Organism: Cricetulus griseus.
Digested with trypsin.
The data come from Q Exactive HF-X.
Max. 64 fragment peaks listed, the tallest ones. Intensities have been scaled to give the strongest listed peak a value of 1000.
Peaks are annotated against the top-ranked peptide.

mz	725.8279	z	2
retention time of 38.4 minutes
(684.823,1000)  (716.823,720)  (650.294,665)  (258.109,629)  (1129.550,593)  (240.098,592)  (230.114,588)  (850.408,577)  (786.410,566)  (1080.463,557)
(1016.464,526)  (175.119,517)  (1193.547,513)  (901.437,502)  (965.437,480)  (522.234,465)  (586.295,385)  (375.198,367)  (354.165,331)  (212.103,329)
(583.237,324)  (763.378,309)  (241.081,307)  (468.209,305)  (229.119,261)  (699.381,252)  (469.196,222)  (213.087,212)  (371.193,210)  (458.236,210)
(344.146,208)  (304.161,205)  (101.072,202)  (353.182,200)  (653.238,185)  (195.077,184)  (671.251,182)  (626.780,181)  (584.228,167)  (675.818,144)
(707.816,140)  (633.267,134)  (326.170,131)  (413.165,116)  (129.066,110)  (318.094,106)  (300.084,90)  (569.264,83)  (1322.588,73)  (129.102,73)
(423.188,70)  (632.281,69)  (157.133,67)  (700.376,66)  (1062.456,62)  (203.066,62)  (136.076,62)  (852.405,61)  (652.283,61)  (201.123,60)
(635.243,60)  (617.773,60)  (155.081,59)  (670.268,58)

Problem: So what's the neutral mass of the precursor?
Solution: 1449.641 Da [(m/z − 1.00728) × 2].

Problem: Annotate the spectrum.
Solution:
101.07 a1
175.12 y1
201.12 internal-SL
203.07 internal-DS
229.12 internal-LN(deam)
230.11 a2
240.10 b2-H2O
241.08 b2-NH3
258.11 b2
300.08 internal-N(deam)DS-H2O
304.16 y2
318.09 internal-N(deam)DS
344.15 internal-LN(deam)D
353.18 b3-H2O
354.17 b3-NH3
371.19 b3
375.20 y3
458.24 y4-CH4SO
468.21 b4-H2O
469.20 b4-NH3
522.23 y4
583.24 b5-H2O
586.30 y5-CH4SO
632.28 y5-H2O
633.27 y5-NH3
650.29 y5
670.27 b6-H2O
671.25 b6-NH3
699.38 y6-CH4SO
716.82 precursor-H2O²⁺
763.38 y6
786.41 y7-CH4SO
850.41 y7
901.44 y8-CH4SO
965.44 y8
1016.46 y9-CH4SO
1062.46 y9-H2O
1080.46 y9
1129.55 y10-CH4SO
1193.55 y10
1322.59 y11

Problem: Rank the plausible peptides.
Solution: QELN(deam)DSLQM(ox)AER (prob. 99%)

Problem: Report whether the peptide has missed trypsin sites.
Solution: Zero missed sites.